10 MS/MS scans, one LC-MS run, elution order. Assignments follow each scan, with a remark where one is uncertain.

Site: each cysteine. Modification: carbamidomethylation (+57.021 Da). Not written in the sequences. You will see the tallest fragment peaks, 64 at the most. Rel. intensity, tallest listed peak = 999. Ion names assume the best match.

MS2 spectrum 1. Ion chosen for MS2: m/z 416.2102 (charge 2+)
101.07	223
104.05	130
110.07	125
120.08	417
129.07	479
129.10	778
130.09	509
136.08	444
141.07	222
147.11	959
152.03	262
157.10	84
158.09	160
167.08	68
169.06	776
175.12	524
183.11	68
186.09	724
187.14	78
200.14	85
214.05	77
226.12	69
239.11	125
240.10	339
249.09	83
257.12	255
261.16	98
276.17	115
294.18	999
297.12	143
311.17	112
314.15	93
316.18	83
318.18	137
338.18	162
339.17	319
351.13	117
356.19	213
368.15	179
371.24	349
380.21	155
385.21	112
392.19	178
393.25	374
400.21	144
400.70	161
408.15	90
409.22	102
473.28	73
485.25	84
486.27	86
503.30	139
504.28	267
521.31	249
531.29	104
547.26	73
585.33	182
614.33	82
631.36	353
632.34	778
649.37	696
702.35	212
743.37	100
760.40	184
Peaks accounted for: -
Proposed peptide: not identified

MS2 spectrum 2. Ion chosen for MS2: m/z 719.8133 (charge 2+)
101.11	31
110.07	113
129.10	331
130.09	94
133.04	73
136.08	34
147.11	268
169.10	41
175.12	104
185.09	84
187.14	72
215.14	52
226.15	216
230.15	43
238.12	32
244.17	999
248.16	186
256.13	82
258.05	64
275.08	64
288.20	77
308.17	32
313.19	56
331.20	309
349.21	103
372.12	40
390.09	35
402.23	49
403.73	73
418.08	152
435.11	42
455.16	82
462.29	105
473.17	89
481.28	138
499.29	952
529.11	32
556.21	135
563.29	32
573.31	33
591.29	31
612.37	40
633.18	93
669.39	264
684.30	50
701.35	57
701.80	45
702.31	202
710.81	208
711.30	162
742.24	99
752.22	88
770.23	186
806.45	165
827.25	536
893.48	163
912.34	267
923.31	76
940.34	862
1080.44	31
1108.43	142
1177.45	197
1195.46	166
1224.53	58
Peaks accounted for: -
Proposed peptide: unassigned

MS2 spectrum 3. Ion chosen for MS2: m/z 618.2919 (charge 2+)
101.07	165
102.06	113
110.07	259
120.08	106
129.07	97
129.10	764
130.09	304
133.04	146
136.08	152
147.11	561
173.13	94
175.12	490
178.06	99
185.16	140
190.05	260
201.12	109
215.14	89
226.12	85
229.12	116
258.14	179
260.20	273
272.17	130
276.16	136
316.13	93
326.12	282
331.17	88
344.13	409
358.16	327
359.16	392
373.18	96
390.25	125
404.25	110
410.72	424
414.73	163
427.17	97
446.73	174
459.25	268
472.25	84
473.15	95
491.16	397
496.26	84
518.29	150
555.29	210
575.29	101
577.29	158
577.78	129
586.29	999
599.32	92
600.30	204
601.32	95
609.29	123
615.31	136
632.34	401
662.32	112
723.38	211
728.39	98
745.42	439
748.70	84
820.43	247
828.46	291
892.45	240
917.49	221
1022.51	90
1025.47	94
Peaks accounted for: y1 = 175.12; y5 = 555.29; y7 = 723.38; y8 = 820.43; y8²⁺ = 410.72; y9 = 917.49; y9²⁺ = 459.25; b1 = 190.05; precursor-CH4SO²⁺ = 586.29; precursor-H2O²⁺ = 609.29; immonium E = 102.06
Proposed peptide: (ac)-M(ox)EPPPAPGPER, 55%

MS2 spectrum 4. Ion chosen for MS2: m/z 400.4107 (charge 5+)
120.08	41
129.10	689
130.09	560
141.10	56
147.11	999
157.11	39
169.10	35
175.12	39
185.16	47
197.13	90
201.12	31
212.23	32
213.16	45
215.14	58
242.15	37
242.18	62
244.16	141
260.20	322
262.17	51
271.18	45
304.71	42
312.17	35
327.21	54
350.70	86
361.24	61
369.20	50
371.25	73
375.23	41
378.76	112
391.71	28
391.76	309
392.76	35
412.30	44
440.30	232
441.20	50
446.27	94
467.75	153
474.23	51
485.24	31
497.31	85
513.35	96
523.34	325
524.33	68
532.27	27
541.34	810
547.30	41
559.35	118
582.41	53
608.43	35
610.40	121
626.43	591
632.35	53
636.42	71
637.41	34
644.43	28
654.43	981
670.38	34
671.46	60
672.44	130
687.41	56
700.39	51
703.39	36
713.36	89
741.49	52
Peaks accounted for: -
Proposed peptide: unidentified

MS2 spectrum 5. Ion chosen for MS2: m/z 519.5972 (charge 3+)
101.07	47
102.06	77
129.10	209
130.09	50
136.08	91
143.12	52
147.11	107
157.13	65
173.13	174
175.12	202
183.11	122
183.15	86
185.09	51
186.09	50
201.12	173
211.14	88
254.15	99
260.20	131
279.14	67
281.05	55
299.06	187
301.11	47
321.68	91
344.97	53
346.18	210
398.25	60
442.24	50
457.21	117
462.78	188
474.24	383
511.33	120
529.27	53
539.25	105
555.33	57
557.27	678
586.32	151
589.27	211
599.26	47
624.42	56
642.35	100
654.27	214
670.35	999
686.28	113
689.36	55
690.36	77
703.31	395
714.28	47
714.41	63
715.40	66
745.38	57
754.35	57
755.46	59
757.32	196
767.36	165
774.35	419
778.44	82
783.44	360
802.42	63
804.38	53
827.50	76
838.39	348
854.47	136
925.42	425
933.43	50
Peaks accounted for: -
Proposed peptide: no confident match

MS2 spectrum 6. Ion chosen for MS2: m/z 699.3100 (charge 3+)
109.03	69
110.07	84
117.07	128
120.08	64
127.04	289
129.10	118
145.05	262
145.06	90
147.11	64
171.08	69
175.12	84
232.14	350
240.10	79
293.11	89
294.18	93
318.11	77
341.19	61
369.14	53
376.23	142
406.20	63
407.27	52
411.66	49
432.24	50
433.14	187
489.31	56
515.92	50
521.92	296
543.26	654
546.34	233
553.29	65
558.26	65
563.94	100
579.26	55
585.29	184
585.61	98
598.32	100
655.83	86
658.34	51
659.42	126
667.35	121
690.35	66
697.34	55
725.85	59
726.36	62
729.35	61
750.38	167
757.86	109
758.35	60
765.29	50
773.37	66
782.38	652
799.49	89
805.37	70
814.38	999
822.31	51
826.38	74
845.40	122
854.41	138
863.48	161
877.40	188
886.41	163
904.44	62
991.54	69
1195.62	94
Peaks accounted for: -
Proposed peptide: no confident match

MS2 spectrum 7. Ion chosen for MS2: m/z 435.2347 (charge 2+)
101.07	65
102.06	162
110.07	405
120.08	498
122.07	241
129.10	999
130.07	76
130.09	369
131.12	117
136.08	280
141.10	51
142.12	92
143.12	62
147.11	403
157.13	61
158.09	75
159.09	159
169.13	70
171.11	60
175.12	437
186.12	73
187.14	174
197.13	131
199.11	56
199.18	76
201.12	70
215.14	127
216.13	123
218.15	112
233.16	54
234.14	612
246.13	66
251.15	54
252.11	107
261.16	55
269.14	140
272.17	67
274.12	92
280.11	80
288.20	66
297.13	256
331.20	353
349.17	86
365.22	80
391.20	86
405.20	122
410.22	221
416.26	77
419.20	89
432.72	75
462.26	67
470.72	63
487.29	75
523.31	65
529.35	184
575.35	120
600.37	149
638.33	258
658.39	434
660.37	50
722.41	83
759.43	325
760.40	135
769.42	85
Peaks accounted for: -
Proposed peptide: unidentified

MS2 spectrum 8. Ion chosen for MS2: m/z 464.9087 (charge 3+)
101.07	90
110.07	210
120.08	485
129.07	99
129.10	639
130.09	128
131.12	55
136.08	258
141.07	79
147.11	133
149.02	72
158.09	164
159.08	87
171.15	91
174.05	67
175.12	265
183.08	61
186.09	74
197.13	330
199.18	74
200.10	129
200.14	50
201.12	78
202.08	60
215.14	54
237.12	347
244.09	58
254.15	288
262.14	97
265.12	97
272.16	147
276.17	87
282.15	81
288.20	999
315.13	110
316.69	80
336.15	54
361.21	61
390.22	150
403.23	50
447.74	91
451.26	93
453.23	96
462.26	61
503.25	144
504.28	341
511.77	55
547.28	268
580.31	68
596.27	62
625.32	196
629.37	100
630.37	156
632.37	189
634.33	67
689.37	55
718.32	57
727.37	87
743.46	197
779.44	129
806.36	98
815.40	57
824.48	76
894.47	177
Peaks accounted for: y1 = 147.11; y8 = 894.47; y8²⁺ = 447.74; b2 = 200.10; y1-H2O = 129.10; y1-NH3 = 130.09; b2-NH3 = 183.08; a1 = 101.07; immonium F = 120.08
Proposed peptide: QAAEVAAEKSFNK, 55%

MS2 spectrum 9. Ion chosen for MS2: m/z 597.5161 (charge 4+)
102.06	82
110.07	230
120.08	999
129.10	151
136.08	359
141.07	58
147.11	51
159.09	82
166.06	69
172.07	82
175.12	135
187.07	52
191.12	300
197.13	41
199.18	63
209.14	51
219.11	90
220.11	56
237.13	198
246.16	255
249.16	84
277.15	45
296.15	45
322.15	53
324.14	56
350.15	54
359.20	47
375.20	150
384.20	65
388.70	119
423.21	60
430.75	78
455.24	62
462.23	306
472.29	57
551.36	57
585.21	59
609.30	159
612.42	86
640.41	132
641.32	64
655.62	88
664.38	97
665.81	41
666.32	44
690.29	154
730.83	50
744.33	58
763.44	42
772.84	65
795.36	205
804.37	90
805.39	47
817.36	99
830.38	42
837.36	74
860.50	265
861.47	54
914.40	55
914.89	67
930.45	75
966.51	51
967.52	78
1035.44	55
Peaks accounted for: -
Proposed peptide: none found

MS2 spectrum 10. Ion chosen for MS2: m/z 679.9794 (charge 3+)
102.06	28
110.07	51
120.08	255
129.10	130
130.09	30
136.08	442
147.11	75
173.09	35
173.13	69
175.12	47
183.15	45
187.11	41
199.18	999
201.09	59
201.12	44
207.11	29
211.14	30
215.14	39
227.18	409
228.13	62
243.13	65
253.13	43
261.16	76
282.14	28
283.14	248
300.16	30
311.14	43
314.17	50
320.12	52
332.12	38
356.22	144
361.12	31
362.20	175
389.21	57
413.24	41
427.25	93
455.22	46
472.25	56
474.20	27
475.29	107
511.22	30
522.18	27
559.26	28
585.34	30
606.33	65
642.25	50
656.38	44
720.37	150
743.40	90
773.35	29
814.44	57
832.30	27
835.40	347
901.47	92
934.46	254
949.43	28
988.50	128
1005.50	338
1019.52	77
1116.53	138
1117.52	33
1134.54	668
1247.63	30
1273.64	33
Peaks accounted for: -
Proposed peptide: unassigned

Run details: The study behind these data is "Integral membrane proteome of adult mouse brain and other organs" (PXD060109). Taxon: Mus musculus. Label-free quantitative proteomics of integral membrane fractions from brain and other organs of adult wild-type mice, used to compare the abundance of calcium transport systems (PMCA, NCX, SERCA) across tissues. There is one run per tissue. The sample was digested using trypsin.